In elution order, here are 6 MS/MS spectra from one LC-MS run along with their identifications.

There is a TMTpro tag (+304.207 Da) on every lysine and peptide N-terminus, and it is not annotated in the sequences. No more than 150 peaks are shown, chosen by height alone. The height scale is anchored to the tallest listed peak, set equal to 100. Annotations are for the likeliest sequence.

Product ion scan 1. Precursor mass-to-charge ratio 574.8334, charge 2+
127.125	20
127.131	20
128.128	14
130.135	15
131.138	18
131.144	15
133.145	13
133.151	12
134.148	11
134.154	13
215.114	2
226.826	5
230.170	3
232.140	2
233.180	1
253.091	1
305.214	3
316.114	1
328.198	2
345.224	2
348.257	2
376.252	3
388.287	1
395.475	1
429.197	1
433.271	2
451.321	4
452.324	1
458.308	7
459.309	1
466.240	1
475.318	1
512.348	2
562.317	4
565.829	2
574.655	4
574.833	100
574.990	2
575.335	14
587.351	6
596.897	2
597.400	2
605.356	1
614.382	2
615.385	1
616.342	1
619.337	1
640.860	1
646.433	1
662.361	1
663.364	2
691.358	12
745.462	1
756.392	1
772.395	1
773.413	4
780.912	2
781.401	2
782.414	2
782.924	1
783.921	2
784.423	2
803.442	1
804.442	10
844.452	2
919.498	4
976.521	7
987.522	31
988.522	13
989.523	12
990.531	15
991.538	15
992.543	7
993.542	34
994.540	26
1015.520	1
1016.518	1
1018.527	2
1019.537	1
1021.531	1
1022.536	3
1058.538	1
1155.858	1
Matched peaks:
232.140 y2+ +GR
345.224 y3+ +L
458.308 y4+ +L
587.351 y5+ +E
773.413 y7+ +GE
376.252 b1+ +A
433.271 b2+ +G
562.317 b3+ +E
691.358 b4+ +E
804.442 b5+ +L
215.114 y2-NH3+
328.198 y3-NH3+
756.392 y7-NH3+
348.257 a1+
663.364 a4+
565.829 parent-H2O++
574.833 parent++
316.114 internal-GEE
429.197 internal-GEEL
305.214 tag ion
127.125 tag reporter
127.131 tag reporter
128.128 tag reporter
130.135 tag reporter
131.138 tag reporter
131.144 tag reporter
133.145 tag reporter
133.151 tag reporter
134.148 tag reporter
134.154 tag reporter
459.309 y4+ iso1
575.335 parent++ iso1
Interpretation: AGEELLGR
Confidence: 99%
Runners-up: none
Explained intensity: 59% | Organism: Bdellovibrio bacteriovorus | Observed mass: 1147.652 Da

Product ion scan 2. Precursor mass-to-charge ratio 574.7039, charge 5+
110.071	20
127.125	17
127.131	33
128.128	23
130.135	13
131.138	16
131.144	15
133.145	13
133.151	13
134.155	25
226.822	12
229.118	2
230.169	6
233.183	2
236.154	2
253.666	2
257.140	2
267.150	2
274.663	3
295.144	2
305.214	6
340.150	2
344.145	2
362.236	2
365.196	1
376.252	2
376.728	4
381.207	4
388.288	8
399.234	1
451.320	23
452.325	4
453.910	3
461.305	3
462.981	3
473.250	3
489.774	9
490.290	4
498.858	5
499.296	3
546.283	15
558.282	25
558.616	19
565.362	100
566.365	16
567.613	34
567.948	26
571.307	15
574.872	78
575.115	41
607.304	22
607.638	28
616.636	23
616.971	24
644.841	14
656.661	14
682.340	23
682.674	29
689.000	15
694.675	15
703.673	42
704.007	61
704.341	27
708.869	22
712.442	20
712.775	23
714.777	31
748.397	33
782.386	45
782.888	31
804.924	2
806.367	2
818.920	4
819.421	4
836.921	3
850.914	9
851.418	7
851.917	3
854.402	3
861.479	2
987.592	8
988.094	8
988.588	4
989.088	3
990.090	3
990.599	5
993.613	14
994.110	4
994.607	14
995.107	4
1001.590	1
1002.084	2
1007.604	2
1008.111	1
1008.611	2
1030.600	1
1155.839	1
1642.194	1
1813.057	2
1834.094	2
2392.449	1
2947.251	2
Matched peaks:
451.320 y1+ +K
565.362 y2+ +N
362.236 b1+ +G
499.296 b2+ +H
376.728 b4++ +PR
489.774 b6++ +PE
571.307 b7++ +Y
381.207 b7+++
644.841 b8++ +F
453.910 b9+++ +A
708.869 b10++ +G
782.386 b11++ +M(ox)
850.914 b12++ +H
567.613 b12+++
616.636 b13+++ +F
703.673 b15+++ +FN
267.150 internal-FF-CO
295.144 internal-FF
110.071 imm. H
305.214 tag ion
127.125 tag reporter
127.131 tag reporter
128.128 tag reporter
130.135 tag reporter
131.138 tag reporter
131.144 tag reporter
133.145 tag reporter
133.151 tag reporter
134.155 tag reporter
452.325 y1+ iso1
566.365 y2+ iso1
567.948 b12+++ iso1
616.971 b13+++ iso1
704.007 b15+++ iso1
704.341 b15+++ iso2
782.888 b11++ iso1
851.418 b12++ iso1
851.917 b12++ iso2
Interpretation: GHPRPEYFAGM(ox)HFFNPVNK
Confidence: 99%
Runners-up: none
Explained intensity: 56% | Organism: Bdellovibrio bacteriovorus | Observed mass: 2868.483 Da

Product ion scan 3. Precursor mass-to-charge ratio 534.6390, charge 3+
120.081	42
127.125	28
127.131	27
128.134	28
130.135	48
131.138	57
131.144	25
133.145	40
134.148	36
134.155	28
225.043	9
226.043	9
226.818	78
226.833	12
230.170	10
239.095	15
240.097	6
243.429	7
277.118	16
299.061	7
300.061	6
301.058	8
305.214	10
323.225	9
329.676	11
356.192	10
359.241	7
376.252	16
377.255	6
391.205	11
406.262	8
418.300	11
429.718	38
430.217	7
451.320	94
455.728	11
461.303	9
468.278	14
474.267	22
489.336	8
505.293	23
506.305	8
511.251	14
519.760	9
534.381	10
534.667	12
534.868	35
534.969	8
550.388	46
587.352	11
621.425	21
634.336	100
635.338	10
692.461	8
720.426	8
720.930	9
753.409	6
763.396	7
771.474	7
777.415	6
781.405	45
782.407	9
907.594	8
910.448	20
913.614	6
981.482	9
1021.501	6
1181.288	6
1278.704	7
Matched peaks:
451.320 y1+ +K
550.388 y2+ +V
621.425 y3+ +A
692.461 y4+ +A
376.252 b1+ +A
505.293 b2+ +E
634.336 b3+ +E
781.405 b4+ +F
910.448 b5+ +E
981.482 b6+ +A
763.396 b4-H2O+
753.409 a4+
277.118 internal-EF
120.081 imm. F
305.214 tag ion
127.125 tag reporter
127.131 tag reporter
128.134 tag reporter
130.135 tag reporter
131.138 tag reporter
131.144 tag reporter
133.145 tag reporter
134.148 tag reporter
134.155 tag reporter
377.255 b1+ iso1
635.338 b3+ iso1
782.407 b4+ iso1
Interpretation: AEEFEAAVK
Confidence: 99%
Runners-up: none
Explained intensity: 61% | Organism: Bdellovibrio bacteriovorus | Observed mass: 1600.895 Da

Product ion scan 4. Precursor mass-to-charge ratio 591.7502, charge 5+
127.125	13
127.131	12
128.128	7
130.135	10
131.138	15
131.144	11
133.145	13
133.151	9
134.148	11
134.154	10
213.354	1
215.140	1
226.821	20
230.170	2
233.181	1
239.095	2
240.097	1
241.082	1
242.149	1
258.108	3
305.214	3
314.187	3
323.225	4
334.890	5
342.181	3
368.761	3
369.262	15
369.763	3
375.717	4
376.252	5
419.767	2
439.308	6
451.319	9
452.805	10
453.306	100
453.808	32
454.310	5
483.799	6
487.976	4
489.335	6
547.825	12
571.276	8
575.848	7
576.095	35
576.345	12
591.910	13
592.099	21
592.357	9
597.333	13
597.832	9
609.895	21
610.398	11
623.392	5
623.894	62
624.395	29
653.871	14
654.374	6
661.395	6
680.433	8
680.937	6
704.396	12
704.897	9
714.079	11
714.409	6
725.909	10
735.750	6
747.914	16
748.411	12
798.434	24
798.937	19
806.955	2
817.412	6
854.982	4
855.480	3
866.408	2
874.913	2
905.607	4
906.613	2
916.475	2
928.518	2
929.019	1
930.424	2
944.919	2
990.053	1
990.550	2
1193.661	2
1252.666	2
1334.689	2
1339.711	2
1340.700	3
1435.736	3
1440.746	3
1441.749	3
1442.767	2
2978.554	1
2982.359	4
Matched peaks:
451.319 y1+ +K
1193.661 y7+
597.333 y7++
653.871 y8++ +L
704.396 y9++ +T
747.914 y10++ +S
798.434 y11++ +T
854.982 y12++ +I
928.518 y13++ +F
369.262 b1++ +K
905.607 b3+ +PA
453.306 b3++
623.894 b6++ +PPF
680.433 b7++ +I
215.140 internal-IT
240.097 internal-QE-H2O
242.149 internal-LQ
258.108 internal-QE
342.181 internal-PPF
305.214 tag ion
127.125 tag reporter
127.131 tag reporter
128.128 tag reporter
130.135 tag reporter
131.138 tag reporter
131.144 tag reporter
133.145 tag reporter
133.151 tag reporter
134.148 tag reporter
134.154 tag reporter
369.763 b1++ iso1
453.808 b3++ iso1
454.310 b3++ iso2
597.832 y7++ iso1
624.395 b6++ iso1
654.374 y8++ iso1
680.937 b7++ iso1
704.897 y9++ iso1
748.411 y10++ iso1
798.937 y11++ iso1
855.480 y12++ iso1
906.613 b3+ iso1
929.019 y13++ iso1
Interpretation: KPAPPFITSTLQQESNRK
Confidence: 99%
Runners-up: none
Explained intensity: 63% | Organism: Bdellovibrio bacteriovorus | Observed mass: 2953.715 Da

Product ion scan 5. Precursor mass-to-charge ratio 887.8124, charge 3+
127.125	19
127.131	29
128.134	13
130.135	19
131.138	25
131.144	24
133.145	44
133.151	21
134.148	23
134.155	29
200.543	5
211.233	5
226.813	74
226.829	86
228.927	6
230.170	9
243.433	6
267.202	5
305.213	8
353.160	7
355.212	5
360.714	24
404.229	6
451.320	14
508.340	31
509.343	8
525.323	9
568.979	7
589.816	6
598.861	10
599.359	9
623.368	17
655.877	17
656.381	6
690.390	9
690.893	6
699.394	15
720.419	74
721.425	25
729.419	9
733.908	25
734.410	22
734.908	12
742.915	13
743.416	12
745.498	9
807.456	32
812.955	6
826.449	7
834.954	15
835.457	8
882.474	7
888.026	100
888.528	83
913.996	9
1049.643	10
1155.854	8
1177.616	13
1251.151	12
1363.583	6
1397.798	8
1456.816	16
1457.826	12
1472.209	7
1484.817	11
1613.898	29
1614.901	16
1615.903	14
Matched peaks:
451.320 y1+ +K
508.340 y2+ +G
623.368 y3+ +D
720.419 y4+ +P
360.714 y4++
807.456 y5+ +S
404.229 y5++
1177.616 y8+ +PSW
1049.643 b7+
525.323 b7++
598.861 b8++ +F
655.877 b9++ +N
1397.798 b10+ +S
699.394 b10++
1484.817 b11+ +S
742.915 b11++
834.954 b13++ +PS
690.390 b10-H2O++
733.908 b11-H2O++
826.449 b13-NH3++
1456.816 a11+
305.213 tag ion
127.125 tag reporter
127.131 tag reporter
128.134 tag reporter
130.135 tag reporter
131.138 tag reporter
131.144 tag reporter
133.145 tag reporter
133.151 tag reporter
134.148 tag reporter
134.155 tag reporter
509.343 y2+ iso1
599.359 b8++ iso1
656.381 b9++ iso1
690.893 b10-H2O++ iso1
721.425 y4+ iso1
734.410 b11-H2O++ iso1
734.908 b11-H2O++ iso2
743.416 b11++ iso1
835.457 b13++ iso1
1457.826 a11+ iso1
Interpretation: RITFAGVFNSSPSWSPDGK
Confidence: 99%
Runners-up: none
Explained intensity: 58% | Organism: Bdellovibrio bacteriovorus | Observed mass: 2660.415 Da

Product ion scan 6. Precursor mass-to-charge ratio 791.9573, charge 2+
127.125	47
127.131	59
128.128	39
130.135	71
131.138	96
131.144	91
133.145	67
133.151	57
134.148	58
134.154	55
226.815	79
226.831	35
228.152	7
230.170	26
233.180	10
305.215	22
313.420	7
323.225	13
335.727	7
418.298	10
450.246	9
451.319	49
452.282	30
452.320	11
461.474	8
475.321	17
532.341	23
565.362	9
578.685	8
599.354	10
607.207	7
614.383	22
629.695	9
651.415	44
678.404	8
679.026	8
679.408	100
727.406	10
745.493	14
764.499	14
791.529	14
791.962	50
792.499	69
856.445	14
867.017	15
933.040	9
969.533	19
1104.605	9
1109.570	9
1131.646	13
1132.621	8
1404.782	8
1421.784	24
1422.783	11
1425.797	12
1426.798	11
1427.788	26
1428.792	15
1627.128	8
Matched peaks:
451.319 y1+ +K
614.383 y2+ +Y
1131.646 y6+
452.282 b1+ +F
599.354 b2+ +F
727.406 b3+ +Q
856.445 b4+ +E
969.533 b5+ +L
791.962 parent++
305.215 tag ion
127.125 tag reporter
127.131 tag reporter
128.128 tag reporter
130.135 tag reporter
131.138 tag reporter
131.144 tag reporter
133.145 tag reporter
133.151 tag reporter
134.148 tag reporter
134.154 tag reporter
452.320 y1+ iso1
Interpretation: FFQELYK
Confidence: 99%
Runners-up: none
Explained intensity: 55% | Organism: Bdellovibrio bacteriovorus | Observed mass: 1581.900 Da

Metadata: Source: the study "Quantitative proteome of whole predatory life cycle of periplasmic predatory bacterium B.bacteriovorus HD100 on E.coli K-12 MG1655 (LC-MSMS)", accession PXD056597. Sample from Bdellovibrio bacteriovorus HD100. Conditions of this sample: strain: HD100 and K-12 MG1655; material: cell pellet; genotype: wild type; medium: Ca/HEPES buffer. The peptides come from proteins digested with trypsin. Analysis was carried out on Orbitrap Fusion Lumos.